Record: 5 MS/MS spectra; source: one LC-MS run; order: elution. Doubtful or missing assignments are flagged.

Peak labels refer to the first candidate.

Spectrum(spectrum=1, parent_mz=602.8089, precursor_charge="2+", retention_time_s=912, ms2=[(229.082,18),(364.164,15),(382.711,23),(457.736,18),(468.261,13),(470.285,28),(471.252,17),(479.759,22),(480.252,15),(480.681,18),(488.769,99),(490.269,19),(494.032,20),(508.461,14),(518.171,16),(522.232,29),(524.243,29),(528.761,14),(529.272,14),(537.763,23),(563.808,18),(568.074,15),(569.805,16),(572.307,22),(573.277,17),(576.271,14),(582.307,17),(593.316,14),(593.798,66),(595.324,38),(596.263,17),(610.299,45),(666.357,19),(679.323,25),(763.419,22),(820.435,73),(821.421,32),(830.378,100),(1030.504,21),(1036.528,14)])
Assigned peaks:
y9-18^2+	479.759
y9-17^2+	480.252
y9^2+	488.769
b5-17	522.232
a6	582.307
parent-18^2+	593.798
y5	595.324
b6	610.299
y6	666.357
y7	763.419
y8	820.435
b8	830.378
b10	1030.504
Ranking:
#1 (carb)-ANRGPAYGLSR, moderate

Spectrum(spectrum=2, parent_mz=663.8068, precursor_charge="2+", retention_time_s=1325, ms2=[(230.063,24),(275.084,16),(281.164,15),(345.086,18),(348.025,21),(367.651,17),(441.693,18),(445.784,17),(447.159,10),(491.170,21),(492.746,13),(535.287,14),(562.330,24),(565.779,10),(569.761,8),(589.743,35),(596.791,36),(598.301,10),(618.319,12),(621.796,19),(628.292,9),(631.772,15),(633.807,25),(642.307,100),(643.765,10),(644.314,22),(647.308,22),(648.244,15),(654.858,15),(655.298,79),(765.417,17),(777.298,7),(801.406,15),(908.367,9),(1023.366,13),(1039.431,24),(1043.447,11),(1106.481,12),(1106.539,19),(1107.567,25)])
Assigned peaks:
b2	275.084
b4-18	491.170
y5-18	644.314
b5-17	648.244
parent-17^2+	655.298
b6-17	777.298
y6-17	801.406
b7	908.367
y9-17	1106.539
Ranking:
#1 (carb)-C(cam)ASFRENMLR, weak

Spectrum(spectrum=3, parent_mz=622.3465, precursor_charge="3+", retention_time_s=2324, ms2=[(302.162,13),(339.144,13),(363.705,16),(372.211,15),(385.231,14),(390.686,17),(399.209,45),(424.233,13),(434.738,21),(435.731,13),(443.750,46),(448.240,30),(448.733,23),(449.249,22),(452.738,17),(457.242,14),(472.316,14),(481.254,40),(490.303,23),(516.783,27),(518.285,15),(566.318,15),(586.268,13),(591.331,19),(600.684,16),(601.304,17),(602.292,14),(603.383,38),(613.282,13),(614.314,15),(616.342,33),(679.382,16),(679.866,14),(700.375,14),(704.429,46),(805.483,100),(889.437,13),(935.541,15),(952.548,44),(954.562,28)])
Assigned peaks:
b3	385.231
b8-18^2+	448.240
b8-17^2+	448.733
b8^2+	457.242
y4	490.303
b5	601.304
y5	603.383
parent-18^3+	616.342
b12-17^2+	679.866
b6	700.375
y6	704.429
y7	805.483
y8	952.548
Ranking:
#1 (carb)-RKGTDVNVFTTILTTR, moderate
#2 RK(carb)GTDVNVFTTILTTR, very weak
The doubt is over which residue is modified.

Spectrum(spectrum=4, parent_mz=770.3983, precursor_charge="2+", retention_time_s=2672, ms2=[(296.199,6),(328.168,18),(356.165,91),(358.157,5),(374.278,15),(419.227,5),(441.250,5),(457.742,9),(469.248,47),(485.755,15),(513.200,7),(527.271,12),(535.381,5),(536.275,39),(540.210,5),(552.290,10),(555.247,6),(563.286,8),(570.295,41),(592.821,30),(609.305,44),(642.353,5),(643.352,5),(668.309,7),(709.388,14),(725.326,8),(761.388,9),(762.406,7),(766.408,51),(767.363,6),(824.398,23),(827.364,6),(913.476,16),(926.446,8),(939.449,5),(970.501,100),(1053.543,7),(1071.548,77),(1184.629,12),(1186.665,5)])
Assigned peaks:
a3	328.168
b3	356.165
y3	374.278
internal-LTGF	419.227
a4	441.250
b4	469.248
y9^2+	485.755
y10-18^2+	527.271
y10^2+	536.275
b5-18	552.290
b5	570.295
y11^2+	592.821
b6-18	609.305
y12^2+	642.353
y6	709.388
parent-18^2+	761.388
y7	766.408
y8	913.476
y9	970.501
y10-18	1053.543
y10	1071.548
y11	1184.629
Ranking:
#1 C(pyrocam)LVLTGFGGYDKVK, moderate

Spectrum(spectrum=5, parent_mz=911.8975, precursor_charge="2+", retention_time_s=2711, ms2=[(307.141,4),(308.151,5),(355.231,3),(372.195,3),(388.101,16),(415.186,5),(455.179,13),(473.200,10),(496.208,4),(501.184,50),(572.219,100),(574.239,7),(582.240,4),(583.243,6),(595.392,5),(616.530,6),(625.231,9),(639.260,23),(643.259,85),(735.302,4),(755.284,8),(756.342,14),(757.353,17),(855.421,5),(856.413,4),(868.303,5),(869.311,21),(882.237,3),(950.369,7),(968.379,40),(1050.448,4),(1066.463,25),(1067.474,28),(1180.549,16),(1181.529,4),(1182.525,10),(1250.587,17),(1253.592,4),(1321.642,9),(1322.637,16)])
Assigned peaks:
y2	307.141
y5	582.240
y6	639.260
y7-18	735.302
b8	856.413
y9-17	950.369
y10	1066.463
y10 13C	1067.474
y12	1250.587
y13	1321.642
Ranking:
#1 (carb)-DDDIAALVVDNGSGMC(cam)K, very weak

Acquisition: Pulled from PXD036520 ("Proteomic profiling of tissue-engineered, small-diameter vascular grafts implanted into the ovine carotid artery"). Origin (species): Ovis aries. Proteomic profiling of biodegradable small-diameter tissue-engineered vascular grafts explanted from the sheep carotid artery after long-term implantation, to find molecular signatures of graft remodelling or failure. Grafts are compared with intact contralateral carotid arteries from the same animals. Protease for the digest: trypsin. Tandem mass spectra were obtained on timsTOF Pro.